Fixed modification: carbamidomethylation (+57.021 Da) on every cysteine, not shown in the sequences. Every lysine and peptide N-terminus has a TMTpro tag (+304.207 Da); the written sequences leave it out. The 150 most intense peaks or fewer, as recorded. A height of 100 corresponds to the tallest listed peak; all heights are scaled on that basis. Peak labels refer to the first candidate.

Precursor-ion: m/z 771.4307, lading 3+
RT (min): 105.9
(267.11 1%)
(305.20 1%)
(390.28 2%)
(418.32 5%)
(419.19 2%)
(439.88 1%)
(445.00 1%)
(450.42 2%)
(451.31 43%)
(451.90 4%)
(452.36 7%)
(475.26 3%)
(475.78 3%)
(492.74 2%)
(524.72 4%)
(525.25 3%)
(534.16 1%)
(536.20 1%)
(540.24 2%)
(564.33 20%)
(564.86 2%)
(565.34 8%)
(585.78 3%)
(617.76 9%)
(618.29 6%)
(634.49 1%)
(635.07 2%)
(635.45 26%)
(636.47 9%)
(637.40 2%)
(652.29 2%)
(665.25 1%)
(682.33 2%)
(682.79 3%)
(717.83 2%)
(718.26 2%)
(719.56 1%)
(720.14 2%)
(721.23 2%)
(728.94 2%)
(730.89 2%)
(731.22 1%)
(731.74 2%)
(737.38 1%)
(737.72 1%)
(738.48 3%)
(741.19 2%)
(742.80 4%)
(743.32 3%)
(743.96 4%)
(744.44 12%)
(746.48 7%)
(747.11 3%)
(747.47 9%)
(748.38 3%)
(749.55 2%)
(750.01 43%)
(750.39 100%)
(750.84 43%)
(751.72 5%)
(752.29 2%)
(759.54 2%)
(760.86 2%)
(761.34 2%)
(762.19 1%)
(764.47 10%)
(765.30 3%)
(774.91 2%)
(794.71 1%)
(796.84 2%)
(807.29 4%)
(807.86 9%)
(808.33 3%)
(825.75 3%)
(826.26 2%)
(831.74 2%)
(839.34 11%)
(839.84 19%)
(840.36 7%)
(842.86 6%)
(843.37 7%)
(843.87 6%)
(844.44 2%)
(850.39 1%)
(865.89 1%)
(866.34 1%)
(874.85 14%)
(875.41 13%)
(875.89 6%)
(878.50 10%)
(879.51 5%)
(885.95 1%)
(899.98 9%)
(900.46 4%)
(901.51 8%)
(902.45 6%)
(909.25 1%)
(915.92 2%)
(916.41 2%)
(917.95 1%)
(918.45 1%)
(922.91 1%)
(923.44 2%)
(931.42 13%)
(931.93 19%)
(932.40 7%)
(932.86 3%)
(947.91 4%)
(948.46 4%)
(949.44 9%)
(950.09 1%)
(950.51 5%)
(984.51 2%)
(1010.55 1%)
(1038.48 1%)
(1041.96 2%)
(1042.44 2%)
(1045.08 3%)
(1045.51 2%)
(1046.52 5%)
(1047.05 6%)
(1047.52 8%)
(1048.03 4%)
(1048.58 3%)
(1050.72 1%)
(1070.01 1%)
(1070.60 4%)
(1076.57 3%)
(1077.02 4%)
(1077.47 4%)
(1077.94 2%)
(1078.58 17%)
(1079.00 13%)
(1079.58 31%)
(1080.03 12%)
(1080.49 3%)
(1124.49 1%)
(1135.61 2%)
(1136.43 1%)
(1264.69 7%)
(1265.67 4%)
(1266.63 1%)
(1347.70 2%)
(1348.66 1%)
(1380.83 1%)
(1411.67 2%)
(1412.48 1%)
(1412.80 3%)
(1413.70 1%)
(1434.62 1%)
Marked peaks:
390.28	a(1)
418.32	b(1)
451.31	y(1)
524.72	y(6)++
564.33	y(2)
617.76	y(8)++
635.45	y(3)
636.47	y(3) iso1
652.29	b(3)
746.48	y(4)-H2O
747.47	b(4)-H2O or y(4)-NH3
764.47	y(4)
765.30	y(4) iso1
839.84	b(12)++
875.41	b(13)++
878.50	b(5)
879.51	b(5) iso1
901.51	y(5)
902.45	y(5) iso1
931.93	b(14)++
949.44	b(6)
1078.58	b(7)
1264.69	b(9)
1265.67	b(9) iso1
1411.67	b(10)
1412.48	b(10) iso1
ID: IFSIIAEGEM(ox)HEAIK [0.99]
Modifications: oxidation on M10; Calculated mass: 2311.2743 Da; Explained intensity: 31%; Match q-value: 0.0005; Taxon: Homo sapiens; Observed mass: 2311.270 Da

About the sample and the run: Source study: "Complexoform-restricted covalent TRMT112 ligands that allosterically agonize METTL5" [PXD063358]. Sample: Homo sapiens. Sample details: strain: Ramos; material: cells; extract: streptavidin enrichment of probe-labelled proteins (protein-directed ABPP); method: TMT multiplex, MS3, Orbitrap; multiplexed conditions: DMSO or competitors FWG-1A, FWG-1B, FWG-2A, FWG-2B (50 µM, 3 h) followed by alkyne probes FWG-3A, FWG-3B, FWG-4A, FWG-4B (10 µM, 1 h); fraction: 08. Protease for the digest: trypsin. The technique used to fragment the peptides was CID. Low-resolution MS/MS; allow 0.5 m/z on fragment masses.